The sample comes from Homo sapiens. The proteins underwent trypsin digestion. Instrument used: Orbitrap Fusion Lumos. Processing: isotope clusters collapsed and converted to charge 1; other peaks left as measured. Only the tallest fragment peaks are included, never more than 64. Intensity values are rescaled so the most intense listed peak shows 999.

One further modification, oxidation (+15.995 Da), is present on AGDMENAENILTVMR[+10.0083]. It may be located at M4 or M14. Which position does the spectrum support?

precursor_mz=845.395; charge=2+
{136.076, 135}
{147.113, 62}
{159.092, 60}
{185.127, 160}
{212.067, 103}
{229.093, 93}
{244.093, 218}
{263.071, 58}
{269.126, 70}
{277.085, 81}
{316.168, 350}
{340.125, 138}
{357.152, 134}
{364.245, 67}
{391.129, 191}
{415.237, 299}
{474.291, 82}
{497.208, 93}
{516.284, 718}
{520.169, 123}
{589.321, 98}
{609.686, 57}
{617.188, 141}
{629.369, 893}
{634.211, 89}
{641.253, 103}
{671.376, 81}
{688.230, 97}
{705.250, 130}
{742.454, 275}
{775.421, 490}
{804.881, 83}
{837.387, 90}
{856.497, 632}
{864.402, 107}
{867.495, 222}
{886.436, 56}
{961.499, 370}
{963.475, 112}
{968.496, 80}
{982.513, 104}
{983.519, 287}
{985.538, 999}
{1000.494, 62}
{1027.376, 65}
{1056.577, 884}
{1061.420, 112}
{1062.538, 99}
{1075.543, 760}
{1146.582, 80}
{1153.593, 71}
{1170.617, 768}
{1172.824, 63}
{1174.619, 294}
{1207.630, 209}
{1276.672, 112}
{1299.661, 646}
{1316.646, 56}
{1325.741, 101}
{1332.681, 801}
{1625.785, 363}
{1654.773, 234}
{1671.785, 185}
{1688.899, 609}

M4 carries the modification: AGDM[+15.9949]ENAENILTVMR[+10.0083]. The ion evidence from y5 at 629.369, y8 at 985.538 and y9 at 1056.577 matches a modified M4 and not a modification on M14.

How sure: very high, 99%
Annotated peaks:
m/z 985.54: y8
m/z 629.37: y5
m/z 1056.58: y9
m/z 1170.62: y10
m/z 516.28: y4
m/z 1299.66: y11
m/z 856.50: y7
m/z 316.17: y2
m/z 415.24: y3
m/z 742.45: y6
m/z 244.09: b3
m/z 391.13: b4
m/z 185.13: y1
m/z 617.19: b6-NH3
m/z 705.25: b7
m/z 520.17: b5
m/z 1061.42: b10
m/z 641.25: b7-CH4SO
m/z 688.23: b7-NH3
m/z 634.21: b6
m/z 277.09: internal M[+15.9949]E
m/z 1153.59: y10-NH3
m/z 263.07: internal DM[+15.9949]